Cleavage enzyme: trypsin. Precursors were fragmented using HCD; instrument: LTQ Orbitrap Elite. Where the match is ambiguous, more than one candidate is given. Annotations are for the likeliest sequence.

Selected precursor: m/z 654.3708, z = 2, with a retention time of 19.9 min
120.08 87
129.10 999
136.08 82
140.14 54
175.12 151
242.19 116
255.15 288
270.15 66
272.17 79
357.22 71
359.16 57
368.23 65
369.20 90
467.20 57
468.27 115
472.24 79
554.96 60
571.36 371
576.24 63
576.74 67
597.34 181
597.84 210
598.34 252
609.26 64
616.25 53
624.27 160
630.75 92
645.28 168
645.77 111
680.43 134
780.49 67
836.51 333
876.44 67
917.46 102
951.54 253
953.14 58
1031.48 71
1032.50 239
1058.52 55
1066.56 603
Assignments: y1 175.12, y3 369.20, y4 468.27, y6 680.43, y8 836.51, y9 951.54, y10 1066.56, y11++ 597.84, b2 242.19, b3 357.22, b4 472.24, int. KDN[Deamidated] 359.16, y11++ iso1 598.34
Candidate sequences:
  IKDN[Deamidated]GVIVVGHR (confidence 99%)
Monoisotopic mass: 1306.7357 Da
Precursor error: -6.6 ppm
Bond coverage: 8 of 11
Precursor neutral mass: 1306.727 Da
Order not fixed by the main ion series: G5-V6, I7-V8, G10-H11